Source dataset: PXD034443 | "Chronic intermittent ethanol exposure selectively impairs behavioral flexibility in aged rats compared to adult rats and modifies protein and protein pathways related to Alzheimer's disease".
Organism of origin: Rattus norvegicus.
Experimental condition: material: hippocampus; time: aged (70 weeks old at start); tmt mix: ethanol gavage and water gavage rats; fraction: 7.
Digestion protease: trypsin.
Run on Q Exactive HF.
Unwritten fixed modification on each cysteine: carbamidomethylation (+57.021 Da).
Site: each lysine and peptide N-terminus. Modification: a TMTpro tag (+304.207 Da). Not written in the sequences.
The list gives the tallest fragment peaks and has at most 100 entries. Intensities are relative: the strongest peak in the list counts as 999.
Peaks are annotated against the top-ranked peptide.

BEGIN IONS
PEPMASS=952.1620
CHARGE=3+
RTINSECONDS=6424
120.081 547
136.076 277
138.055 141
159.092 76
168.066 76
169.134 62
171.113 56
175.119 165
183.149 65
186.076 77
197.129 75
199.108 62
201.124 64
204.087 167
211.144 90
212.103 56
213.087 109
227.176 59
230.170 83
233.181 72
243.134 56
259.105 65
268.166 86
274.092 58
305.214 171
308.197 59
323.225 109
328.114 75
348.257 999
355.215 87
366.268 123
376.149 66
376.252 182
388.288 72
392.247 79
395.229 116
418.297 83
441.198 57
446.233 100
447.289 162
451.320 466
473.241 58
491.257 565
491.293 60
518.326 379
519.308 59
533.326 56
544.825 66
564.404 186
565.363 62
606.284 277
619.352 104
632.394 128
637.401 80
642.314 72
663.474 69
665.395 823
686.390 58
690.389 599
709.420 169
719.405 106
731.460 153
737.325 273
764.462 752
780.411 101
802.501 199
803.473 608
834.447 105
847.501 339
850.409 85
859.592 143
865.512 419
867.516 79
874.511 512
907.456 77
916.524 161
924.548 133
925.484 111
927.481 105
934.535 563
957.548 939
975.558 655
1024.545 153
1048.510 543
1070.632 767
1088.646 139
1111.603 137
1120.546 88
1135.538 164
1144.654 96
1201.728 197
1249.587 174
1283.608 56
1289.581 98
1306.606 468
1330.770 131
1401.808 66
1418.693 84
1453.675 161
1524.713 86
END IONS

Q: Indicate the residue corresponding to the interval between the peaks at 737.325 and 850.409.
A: Between the peaks lies a gap of 113.084, matching leucine or isoleucine (L/I), for which the residue mass is 113.084.

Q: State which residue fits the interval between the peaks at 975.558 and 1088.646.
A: For a gap of 113.088, the match is leucine or isoleucine (L/I), with residue mass 113.084.

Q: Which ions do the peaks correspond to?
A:
| m/z | ion |
|---|---|
| 175.119 | y1 +R |
| 491.257 | y5 |
| 606.284 | y6 +N[Deamidated] |
| 737.325 | y7 +M |
| 850.409 | y8 +I |
| 1048.510 | y10 +PT |
| 1135.538 | y11 +S |
| 1249.587 | y12 +N |
| 1306.606 | y13 +G |
| 1453.675 | y14 +F |
| 1524.713 | y15 +A |
| 491.293 | b1 +W |
| 619.352 | b2 +Q |
| 690.389 | b3 +A |
| 803.473 | b4 +L |
| 874.511 | b5 +A |
| 975.558 | b6 +T |
| 1088.646 | b7 +L |
| 1201.728 | b8 +L |
| 1330.770 | b9 +E |
| 1401.808 | b10 +A |
| 1289.581 | y13-NH3 |
| 957.548 | b6-H2O |
| 1070.632 | b7-H2O |
| 171.113 | internal-PT-CO |
| 199.108 | internal-PT |
| 227.176 | internal-LL |
| 243.134 | internal-LE |
| 259.105 | internal-GNS |
| 120.081 | imm(F) |
| 159.092 | imm(W) |
| 305.214 | tag ion |

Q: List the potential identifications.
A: WQALATLLEAFGNSPTIMN[Deamidated]GSATR - confident, 99%

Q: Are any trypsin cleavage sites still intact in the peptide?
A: None were missed.

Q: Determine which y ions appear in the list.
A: y1, y5, y6, y7, y8, y10, y11, y12, y13, y14 and y15.

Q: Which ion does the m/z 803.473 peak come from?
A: m/z 803.473 corresponds to b4, i.e. the first 4 residues (WQAL), charge 1+.

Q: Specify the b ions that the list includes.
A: b1, b2, b3, b4, b5, b6, b7, b8, b9 and b10.